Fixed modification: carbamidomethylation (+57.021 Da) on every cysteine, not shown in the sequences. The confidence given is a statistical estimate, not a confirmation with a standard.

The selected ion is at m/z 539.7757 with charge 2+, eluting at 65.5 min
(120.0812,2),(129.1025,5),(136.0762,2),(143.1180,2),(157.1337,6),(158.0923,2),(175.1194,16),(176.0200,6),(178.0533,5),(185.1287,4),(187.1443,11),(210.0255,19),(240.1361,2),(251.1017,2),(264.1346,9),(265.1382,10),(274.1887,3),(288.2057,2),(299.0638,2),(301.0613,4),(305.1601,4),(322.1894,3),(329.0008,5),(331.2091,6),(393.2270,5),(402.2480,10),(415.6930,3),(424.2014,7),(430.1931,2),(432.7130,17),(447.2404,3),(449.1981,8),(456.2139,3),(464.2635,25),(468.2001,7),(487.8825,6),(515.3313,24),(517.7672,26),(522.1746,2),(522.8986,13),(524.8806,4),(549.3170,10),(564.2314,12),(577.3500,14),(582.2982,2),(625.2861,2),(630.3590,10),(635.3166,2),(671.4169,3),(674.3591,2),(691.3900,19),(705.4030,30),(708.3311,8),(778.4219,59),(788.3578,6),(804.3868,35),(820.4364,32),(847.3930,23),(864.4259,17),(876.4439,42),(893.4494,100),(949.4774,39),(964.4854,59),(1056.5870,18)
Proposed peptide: TLPDDLAGVR and a sodium ion in place of a proton (+21.982 Da), position not fixed by the fragments
P(correct): 90%
Source protein: Glycoside hydrolase (CHLRE_03g171050v5, A0A2K3DX29); Residues: 441-450; Measured neutral mass: 1077.537 Da
Fragment annotation: 515.3313 = y(5); 847.3930 = y(8)-NH3; 864.4259 = y(8); 432.7130 = y(8)^2+; 175.1194 = y(1); 564.2314 = b(5); 187.1443 = a(2); 630.3590 = y(6); 402.2480 = y(4); 449.1981 = b(4); 424.2014 = y(8)-NH3^2+; 331.2091 = y(3); 274.1887 = y(2); 158.0923 = y(1)-NH3

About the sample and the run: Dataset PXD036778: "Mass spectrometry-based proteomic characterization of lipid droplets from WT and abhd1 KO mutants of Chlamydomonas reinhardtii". Sample source (organism): Chlamydomonas reinhardtii. Lipid droplets isolated by sucrose gradient flotation from French-press lysed N-starved cells, detergent and salt washed, trypsin digested, nanoLC-MS/MS on Q Exactive HF, label-free. Recorded for this sample: material: isolated lipid droplets; treatment: nitrogen starvation; genotype: wild type. The proteins underwent trypsin digestion. Spectra from Q Exactive HF.